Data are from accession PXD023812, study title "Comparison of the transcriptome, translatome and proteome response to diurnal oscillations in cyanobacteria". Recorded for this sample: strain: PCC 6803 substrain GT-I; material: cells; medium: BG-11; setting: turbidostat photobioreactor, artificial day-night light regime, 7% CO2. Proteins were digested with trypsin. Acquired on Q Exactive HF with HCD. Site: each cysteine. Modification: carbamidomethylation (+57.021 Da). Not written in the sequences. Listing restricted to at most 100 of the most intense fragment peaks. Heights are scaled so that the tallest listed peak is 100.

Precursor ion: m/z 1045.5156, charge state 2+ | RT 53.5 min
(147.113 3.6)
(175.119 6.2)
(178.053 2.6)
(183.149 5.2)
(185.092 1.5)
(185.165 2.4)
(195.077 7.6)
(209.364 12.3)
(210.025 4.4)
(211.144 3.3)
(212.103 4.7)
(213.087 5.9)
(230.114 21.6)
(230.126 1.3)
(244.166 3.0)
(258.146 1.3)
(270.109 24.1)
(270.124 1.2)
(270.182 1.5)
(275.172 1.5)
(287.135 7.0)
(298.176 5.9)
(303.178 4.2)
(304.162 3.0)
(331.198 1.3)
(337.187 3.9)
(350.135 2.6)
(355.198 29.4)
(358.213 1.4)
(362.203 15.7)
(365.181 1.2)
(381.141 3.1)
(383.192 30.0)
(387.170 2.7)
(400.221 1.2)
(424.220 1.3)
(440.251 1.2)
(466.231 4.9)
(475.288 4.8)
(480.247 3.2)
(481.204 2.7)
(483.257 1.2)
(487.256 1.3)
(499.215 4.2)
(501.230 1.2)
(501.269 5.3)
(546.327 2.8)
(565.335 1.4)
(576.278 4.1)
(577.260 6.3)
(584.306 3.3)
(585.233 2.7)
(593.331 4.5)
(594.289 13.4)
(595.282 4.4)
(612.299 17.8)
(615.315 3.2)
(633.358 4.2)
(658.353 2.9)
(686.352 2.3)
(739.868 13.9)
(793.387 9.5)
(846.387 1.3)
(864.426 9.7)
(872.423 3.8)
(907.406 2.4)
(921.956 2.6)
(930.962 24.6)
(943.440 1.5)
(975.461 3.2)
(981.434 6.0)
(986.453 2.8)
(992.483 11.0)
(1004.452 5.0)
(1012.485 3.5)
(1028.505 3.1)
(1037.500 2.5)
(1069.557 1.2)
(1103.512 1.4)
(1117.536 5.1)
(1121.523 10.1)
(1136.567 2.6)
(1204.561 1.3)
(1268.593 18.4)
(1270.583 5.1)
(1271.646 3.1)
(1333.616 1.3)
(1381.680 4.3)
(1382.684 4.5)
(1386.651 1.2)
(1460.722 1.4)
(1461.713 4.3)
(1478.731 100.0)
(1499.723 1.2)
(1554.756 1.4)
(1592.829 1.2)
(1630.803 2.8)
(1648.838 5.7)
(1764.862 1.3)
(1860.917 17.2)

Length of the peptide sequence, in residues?
Its length is 19 residues.

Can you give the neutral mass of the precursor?
The m/z less the proton mass (1.00728), all multiplied by 2, is 2089.017 Da.

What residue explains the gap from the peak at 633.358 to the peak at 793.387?
Here the gap is 160.029, a match for cysteine (C) with carbamidomethylation with its residue mass of 160.031.

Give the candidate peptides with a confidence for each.
TQPDGLPIFEQACSAISQK, high, 99%

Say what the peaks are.
147.11 → y1+
275.17 → y2+
362.20 → y3+
475.29 → y4+
546.33 → y5+
633.36 → y6+
793.39 → y7+
864.43 → y8+
992.48 → y9+
1121.52 → y10+
1268.59 → y11+
1381.68 → y12+
1478.73 → y13+
739.87 → y13++
1648.84 → y15+
1860.92 → y17+
930.96 → y17++
230.11 → b2+
499.22 → b5+
612.30 → b6+
258.15 → y2-NH3+
975.46 → y9-NH3+
1103.51 → y10-H2O+
1460.72 → y13-H2O+
1461.71 → y13-NH3+
921.96 → y17-H2O++
212.10 → b2-H2O+
213.09 → b2-NH3+
481.20 → b5-H2O+
594.29 → b6-H2O+
584.31 → a6+
183.15 → internal LP-CO
211.14 → internal LP
270.11 → internal PDG
358.21 → internal PIF
383.19 → internal PDGL
400.22 → internal AISQ
480.25 → internal PDGLP
487.26 → internal PIFE
593.33 → internal PDGLPI
615.32 → internal PIFEQ
686.35 → internal PIFEQA
1382.68 → y12+ M+1

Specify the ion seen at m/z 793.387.
m/z: 793.387 | Ion: y7+ | Description: the last 7 residues (CSAISQK), charge 1+

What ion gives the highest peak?
You are looking at y13+ at m/z 1478.731, which corresponds to the last 13 residues (PIFEQACSAISQK), charge 1+.